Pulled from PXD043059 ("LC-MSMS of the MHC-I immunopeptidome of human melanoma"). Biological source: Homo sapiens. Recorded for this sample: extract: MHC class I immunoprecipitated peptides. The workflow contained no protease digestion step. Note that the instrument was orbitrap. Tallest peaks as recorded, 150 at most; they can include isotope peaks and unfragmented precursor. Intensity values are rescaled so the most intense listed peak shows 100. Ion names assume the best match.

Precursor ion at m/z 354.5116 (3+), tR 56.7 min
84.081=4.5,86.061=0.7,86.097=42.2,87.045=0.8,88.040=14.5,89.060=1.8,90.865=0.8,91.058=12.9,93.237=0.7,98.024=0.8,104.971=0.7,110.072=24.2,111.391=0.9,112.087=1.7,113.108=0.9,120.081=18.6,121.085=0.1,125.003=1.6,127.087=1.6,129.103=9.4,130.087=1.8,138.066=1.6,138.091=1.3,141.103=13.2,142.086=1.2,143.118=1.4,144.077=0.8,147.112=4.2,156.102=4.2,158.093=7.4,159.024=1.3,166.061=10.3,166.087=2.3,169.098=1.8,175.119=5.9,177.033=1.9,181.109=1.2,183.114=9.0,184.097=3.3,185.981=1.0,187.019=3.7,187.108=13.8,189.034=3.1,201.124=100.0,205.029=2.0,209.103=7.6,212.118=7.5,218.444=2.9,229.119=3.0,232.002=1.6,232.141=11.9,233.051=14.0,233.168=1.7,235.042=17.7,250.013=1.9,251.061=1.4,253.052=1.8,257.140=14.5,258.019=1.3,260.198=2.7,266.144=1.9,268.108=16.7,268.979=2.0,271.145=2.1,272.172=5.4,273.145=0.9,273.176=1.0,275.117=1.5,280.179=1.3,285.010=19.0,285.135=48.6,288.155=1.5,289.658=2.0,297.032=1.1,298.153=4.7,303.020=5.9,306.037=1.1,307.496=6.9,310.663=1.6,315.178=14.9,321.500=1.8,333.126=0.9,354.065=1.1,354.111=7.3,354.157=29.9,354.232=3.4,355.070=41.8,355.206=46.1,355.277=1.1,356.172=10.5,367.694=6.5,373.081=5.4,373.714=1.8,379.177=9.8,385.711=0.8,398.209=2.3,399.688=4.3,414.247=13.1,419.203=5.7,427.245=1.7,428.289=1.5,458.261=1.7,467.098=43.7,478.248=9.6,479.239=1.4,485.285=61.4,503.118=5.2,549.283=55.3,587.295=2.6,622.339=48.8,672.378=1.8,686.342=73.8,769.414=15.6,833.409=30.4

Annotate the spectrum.
86.097 → imm(L/I)
88.040 → a1
110.072 → imm(H)
112.087 → imm(R-NH3)
120.081 → imm(F)
121.085 → imm(F) M+1
158.093 → y1-NH3
175.119 → y1
181.109 → internal HA-CO
201.124 → a2
209.103 → internal HA
229.119 → b2
232.141 → y2
257.140 → internal FH-CO
285.135 → internal FH
315.178 → y3-CH4SO
356.172 → internal FHA
379.177 → y3
414.247 → y4-CH4SO
478.248 → y4
485.285 → y5-CH4SO
549.283 → y5
622.339 → y6-CH4SO
686.342 → y6
769.414 → y7-CH4SO
833.409 → y7

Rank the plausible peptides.
DLFHAVM(ox)GR
Assignment confidence: high, 99%

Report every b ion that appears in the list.
b2.